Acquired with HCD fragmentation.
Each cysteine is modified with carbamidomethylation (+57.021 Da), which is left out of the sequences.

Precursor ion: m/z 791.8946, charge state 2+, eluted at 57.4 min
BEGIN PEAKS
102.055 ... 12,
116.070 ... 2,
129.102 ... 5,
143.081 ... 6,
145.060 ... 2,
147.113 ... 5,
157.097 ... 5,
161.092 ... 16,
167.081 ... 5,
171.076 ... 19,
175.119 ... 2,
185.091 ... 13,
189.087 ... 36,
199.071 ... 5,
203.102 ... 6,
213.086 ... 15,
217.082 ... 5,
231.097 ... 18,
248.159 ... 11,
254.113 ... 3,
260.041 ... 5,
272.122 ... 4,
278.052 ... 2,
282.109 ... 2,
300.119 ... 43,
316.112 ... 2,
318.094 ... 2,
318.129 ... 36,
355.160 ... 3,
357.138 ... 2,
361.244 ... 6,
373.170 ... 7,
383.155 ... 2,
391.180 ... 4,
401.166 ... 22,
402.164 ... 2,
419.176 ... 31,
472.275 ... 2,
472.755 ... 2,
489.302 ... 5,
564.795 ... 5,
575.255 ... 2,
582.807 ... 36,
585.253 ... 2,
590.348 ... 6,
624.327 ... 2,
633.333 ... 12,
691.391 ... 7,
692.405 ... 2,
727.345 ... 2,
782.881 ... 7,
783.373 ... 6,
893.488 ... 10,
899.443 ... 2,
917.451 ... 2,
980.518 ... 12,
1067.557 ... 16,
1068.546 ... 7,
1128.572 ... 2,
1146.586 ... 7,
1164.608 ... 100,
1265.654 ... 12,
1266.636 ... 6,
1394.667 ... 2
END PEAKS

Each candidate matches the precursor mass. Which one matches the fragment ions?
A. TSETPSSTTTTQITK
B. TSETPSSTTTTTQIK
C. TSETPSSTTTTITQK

Option: A; peptide: TSETPSSTTTTQITK.

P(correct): 0.99
Interpreted peaks:
- 102.055: E immonium
- 129.102: y1-H2O
- 147.113: y1
- 157.097: PS-CO internal
- 161.092: a2
- 167.081: PS-H2O internal
- 171.076: b2-H2O
- 185.091: PS internal
- 189.087: b2
- 199.071: SE-H2O internal
- 203.102: TT internal
- 213.086: ET-H2O internal
- 217.082: SE internal
- 231.097: ET internal
- 248.159: y2
- 254.113: PSS-H2O internal
- 272.122: PSS internal
- 300.119: b3-H2O
- 318.129: b3
- 361.244: y3
- 373.170: TPSS internal
- 391.180: a4
- 401.166: b4-H2O
- 419.176: b4
- 472.275: y4-NH3
- 489.302: y4
- 582.807: y11++
- 585.253: b6-H2O
- 590.348: y5
- 624.327: y12-H2O++
- 633.333: y12++
- 691.391: y6
- 782.881: p-H2O++
- 783.373: p-NH3++
- 893.488: y8
- 980.518: y9
- 1067.557: y10
- 1146.586: y11-H2O
- 1164.608: y11
- 1265.654: y12